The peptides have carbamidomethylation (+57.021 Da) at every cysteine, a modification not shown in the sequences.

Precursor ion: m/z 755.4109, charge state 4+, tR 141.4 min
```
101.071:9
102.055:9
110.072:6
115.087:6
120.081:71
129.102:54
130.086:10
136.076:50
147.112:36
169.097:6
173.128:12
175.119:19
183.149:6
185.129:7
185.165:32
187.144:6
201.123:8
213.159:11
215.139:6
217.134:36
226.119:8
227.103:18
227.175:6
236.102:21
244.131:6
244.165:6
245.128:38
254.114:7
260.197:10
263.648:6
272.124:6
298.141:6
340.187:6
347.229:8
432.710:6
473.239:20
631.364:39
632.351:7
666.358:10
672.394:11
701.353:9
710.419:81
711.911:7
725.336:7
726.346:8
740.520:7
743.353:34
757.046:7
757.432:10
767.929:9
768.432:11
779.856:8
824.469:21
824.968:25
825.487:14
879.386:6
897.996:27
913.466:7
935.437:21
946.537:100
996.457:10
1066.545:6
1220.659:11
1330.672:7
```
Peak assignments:
147.112: y1
260.197: y2
347.229: y3
672.394: y6
710.419: y13²⁺
767.929: y14²⁺
824.469: y15²⁺
897.996: y16²⁺
946.537: y17²⁺
631.364: y17³⁺
213.159: b2
743.353: b7
129.102: y1-H2O
130.086: y1-NH3
215.139: y4-NH3²⁺
725.336: b7-H2O
996.457: b10-H2O
185.165: a2
173.128: int. SL-CO
201.123: int. SL
217.134: int. PF-CO
227.103: int. EP
245.128: int. PF
254.114: int. PSS-H2O
272.124: int. PSS
473.239: int. PFLD
101.071: imm(Q)
102.055: imm(E)
120.081: imm(F)
768.432: y14²⁺ 13C
824.968: y15²⁺ 13C
Rank 1: LVQN(deam)GTEPSSLPFLDPNARPLVPEVSIK
ID confidence: likely
Alternatives: LVQ(deam)NGTEPSSLPFLDPNARPLVPEVSIK (long shot)
The site of the modification is ambiguous.
Observed mass: 3017.614 Da

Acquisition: The analysed material came from Homo sapiens. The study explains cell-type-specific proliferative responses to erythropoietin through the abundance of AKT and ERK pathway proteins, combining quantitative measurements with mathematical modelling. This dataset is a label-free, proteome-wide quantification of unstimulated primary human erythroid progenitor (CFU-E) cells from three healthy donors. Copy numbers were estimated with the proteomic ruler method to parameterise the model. Experimental condition: strain: primary erythroid progenitor (CFU-E) cells; material: whole cell lysate; clinical group: healthy donor; treatment: unstimulated, growth factor deprived; method: label-free LC-MS/MS, Q Exactive. Enzyme used for proteolysis: trypsin. Fragmented using HCD.